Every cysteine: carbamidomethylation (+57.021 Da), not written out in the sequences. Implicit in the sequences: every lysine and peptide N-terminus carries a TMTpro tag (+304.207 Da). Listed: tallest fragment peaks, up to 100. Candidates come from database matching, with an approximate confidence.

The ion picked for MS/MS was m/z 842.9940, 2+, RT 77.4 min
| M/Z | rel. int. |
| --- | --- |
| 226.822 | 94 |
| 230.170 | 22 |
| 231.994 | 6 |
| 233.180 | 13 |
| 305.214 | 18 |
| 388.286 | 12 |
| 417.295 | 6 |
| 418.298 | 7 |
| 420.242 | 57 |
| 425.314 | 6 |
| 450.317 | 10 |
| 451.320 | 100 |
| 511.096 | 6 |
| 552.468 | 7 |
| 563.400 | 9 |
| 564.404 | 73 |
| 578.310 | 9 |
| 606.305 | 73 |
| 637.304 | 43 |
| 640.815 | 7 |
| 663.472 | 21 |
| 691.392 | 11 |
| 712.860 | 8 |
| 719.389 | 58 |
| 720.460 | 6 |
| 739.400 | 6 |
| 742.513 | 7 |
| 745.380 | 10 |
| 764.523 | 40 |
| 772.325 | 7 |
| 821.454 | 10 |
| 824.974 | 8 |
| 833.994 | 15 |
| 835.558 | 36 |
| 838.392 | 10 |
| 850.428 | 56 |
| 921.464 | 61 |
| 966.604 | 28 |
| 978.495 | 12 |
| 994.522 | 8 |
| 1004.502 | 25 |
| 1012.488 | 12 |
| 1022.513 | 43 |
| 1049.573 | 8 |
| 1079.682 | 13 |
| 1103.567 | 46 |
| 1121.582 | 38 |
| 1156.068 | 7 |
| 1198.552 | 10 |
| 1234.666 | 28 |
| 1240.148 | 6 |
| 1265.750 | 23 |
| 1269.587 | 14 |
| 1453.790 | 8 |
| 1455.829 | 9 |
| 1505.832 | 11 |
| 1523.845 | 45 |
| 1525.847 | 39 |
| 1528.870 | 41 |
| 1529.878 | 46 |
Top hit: DGELMATVLK
Confidence: 0.99
PTMs: only the fixed ones | Molecular formula: C62[13C]14H131N13[15N]4O22S | Share of listed intensity explained: 60% | Bond coverage: 8 of 9 | Source protein: Putative lipoprotein (Bd0020, Q6MRQ4) | Residues: 74-83 | Organism: Bdellovibrio bacteriovorus | Neutral mass: 1683.973 Da
Labelled peaks: {"451.32": "y1", "564.40": "y2", "606.31": "b3", "921.46": "b6", "719.39": "b4", "420.24": "b1", "850.43": "b5", "1103.57": "b8-H2O", "1022.51": "b7", "764.52": "y4", "1121.58": "b8", "835.56": "y5", "1234.67": "b9", "966.60": "y6", "1004.50": "b7-H2O", "1265.75": "y9", "663.47": "y3", "305.21": "intact tag", "833.99": "parent-H2O 2+", "1079.68": "y7", "691.39": "a4", "578.31": "a3", "994.52": "a7"}
Probable co-eluting peptide: LAGEFLDAYNNR (2+, m/z 843.94): y5 637.30, y8 1012.49, y10 1198.55, y11 1269.59

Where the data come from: The biological source of the sample is Bdellovibrio bacteriovorus HD100. Conditions of this sample: strain: HD100 and K-12 MG1655; material: cell pellet; genotype: wild type; medium: Ca/HEPES buffer. The sample was digested using trypsin. Spectrometer: Orbitrap Fusion Lumos.